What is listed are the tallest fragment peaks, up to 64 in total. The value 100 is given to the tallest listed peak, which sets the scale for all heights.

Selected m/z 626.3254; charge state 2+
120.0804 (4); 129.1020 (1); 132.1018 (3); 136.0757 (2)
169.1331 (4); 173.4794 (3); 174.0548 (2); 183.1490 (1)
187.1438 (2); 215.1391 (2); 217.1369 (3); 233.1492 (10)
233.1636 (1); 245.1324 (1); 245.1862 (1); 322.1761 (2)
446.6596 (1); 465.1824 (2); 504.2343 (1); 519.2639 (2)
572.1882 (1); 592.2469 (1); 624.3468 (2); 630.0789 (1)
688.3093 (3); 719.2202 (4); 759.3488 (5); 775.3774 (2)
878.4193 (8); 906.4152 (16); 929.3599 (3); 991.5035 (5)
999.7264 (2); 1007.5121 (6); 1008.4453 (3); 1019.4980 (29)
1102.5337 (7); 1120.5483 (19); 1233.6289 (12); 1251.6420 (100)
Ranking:
- LMDGRDAFLTL (prob. 99%)
Modifications: none
Monoisotopic mass: 1250.6329 Da
Precursor error: +2.7 ppm
Matched intensity: 79%
Backbone bonds with an ion: 6 of 10
Measured neutral mass: 1250.636 Da
Order not shown by the fragments: L1-M2, D3-D6
Fragment assignments: {"132.1018": "y1", "233.1492": "y2", "1007.5121": "y9", "245.1324": "b2", "688.3093": "b6", "759.3488": "b7", "906.4152": "b8", "1019.4980": "b9", "1120.5483": "b10", "215.1391": "y2-H2O", "1102.5337": "b10-H2O", "217.1369": "a2", "878.4193": "a8", "991.5035": "a9", "1251.6420": "prec", "120.0804": "immonium F"}

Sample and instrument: The sample under study is from Homo sapiens. No protease was used to prepare these peptides. The data come from Orbitrap Fusion.